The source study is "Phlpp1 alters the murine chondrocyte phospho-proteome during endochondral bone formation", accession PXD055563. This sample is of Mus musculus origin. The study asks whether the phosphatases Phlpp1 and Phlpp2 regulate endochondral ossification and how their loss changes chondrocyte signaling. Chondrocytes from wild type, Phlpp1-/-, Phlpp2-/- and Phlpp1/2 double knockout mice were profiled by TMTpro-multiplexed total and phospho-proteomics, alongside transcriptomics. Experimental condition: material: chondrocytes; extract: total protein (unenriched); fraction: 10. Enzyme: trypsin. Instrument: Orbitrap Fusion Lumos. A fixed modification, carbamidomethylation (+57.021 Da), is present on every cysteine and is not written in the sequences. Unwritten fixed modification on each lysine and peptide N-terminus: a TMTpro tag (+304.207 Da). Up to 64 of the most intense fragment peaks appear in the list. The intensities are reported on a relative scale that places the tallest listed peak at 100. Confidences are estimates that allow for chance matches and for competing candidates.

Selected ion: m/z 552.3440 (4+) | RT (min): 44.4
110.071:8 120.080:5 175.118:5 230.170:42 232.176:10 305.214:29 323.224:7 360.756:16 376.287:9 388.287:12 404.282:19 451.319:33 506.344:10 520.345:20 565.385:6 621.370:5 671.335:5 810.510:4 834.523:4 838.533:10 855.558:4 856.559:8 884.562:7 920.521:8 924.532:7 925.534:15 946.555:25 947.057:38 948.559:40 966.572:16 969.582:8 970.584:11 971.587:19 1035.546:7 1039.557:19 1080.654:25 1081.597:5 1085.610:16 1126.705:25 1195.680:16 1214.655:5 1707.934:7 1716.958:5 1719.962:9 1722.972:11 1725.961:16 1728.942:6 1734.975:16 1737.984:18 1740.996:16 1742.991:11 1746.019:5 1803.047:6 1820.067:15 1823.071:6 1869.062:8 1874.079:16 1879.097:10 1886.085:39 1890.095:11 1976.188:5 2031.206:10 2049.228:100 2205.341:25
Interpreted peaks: {"305.214": "cleaved tag", "376.287": "a1", "404.282": "b1", "451.319": "y1", "506.344": "y3^2+", "621.370": "y5^2+", "1080.654": "b4", "1126.705": "y4", "1195.680": "b5"}
Proposed sequence: VKEN(+0.98)DQKK
P(correct): 0.99
Mods: deamidation on N4
Formula: C73[13C]28H172N16[15N]8O28
Calculated monoisotopic mass: 2205.3475 Da
Precursor mass error: -0.3 ppm
Matched intensity: 18%
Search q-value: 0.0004
Organism: Mus musculus
Precursor neutral mass: 2205.347 Da
Residues whose order the peaks leave open: K2-E3, Q6-K7